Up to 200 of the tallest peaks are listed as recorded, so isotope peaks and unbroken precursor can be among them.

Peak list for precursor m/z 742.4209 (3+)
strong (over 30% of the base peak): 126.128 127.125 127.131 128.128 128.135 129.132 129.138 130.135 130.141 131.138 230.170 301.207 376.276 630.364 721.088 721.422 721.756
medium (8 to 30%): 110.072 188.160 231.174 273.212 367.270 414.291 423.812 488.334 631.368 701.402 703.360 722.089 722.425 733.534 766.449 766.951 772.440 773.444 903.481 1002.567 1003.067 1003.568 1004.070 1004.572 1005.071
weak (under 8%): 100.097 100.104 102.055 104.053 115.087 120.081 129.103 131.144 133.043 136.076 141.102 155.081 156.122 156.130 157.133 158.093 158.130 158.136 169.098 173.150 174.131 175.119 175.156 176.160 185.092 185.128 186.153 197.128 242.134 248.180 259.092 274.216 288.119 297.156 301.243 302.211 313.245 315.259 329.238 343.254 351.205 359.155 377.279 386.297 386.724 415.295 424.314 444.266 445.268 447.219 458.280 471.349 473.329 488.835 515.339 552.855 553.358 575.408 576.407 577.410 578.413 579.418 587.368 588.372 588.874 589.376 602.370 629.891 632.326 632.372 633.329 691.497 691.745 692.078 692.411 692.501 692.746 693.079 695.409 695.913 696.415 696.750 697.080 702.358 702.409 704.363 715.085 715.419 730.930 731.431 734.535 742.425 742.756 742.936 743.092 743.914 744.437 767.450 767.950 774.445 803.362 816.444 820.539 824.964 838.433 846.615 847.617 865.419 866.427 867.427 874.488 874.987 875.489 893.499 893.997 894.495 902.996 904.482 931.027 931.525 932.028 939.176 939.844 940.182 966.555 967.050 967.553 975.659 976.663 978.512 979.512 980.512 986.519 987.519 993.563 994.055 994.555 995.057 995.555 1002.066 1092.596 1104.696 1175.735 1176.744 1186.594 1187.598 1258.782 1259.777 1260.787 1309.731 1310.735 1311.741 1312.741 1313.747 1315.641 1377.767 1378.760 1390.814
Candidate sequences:
- [+229.1629]-AITDAAMM[+15.9949]AEELK[+229.1629]K[+229.1629] 0.95
Cleavages seen: 13 of 13; Precursor neutral mass: 2224.241 Da; Order not shown by the fragments: none
Assignments: 376.276 y1+ +K[+229.1629], 733.534 y2+ +K[+229.1629], 367.270 y2++, 846.615 y3+ +L, 423.812 y3++, 975.659 y4+ +E, 488.334 y4++, 1104.696 y5+ +E, 552.855 y5++, 1175.735 y6+ +A, 588.372 y6++, 301.207 b1+ +[+229.1629]-A, 414.291 b2+ +I, 515.339 b3+ +T, 630.364 b4+ +D, 701.402 b5+ +A, 772.440 b6+ +A, 903.481 b7+ +M, 1258.782 y7-CH4SO+, 986.519 b8-CH4SO+, 1186.594 b10-CH4SO+, 1315.641 b11-CH4SO+, 273.212 a1+, 386.297 a2+, 602.370 a4+, 875.489 a7+, 721.088 prec-CH4SO+++, 742.425 prec+++, 288.119 int. TDA, 359.155 int. TDAA, 102.055 imm(E), 104.053 imm(M), 230.170 whole tag, 126.128 tag reporter, 127.125 tag reporter, 127.131 tag reporter, 128.128 tag reporter, 128.135 tag reporter, 129.132 tag reporter, 129.138 tag reporter, 130.135 tag reporter, 130.141 tag reporter, 131.138 tag reporter, 131.144 tag reporter, 231.174 whole tag M+1, 274.216 a1+ M+1, 302.211 b1+ M+1, 377.279 y1+ M+1, 415.295 b2+ M+1, 424.314 y3++ M+1, 488.835 y4++ M+1, 553.358 y5++ M+1, 588.874 y6++ M+1, 589.376 y6++ M+2, 631.368 b4+ M+1, 632.372 b4+ M+2, 702.409 b5+ M+1, 721.422 prec-CH4SO+++ M+1, 721.756 prec-CH4SO+++ M+2, 722.089 prec-CH4SO+++ M+3, 734.535 y2+ M+1, 742.756 prec+++ M+1, 743.092 prec+++ M+2, 773.444 b6+ M+1, 774.445 b6+ M+2, 847.617 y3+ M+1, 904.482 b7+ M+1, 976.663 y4+ M+1, 987.519 b8-CH4SO+ M+1, 1176.744 y6+ M+1, 1187.598 b10-CH4SO+ M+1, 1259.777 y7-CH4SO+ M+1, 1260.787 y7-CH4SO+ M+2

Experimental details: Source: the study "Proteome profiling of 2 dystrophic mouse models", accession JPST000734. The sample is from Mus musculus. The sample: strain: C57BL/6 background; material: tibialis anterior muscle; health: mixed: healthy and Duchenne muscular dystrophy models; multiplexed genotypes: wild type, mdx, mdx52 (3 mice each); fraction: IEF fraction 58. The digestion used trypsin. Tandem mass spectra were obtained on Q Exactive by means of HCD fragmentation.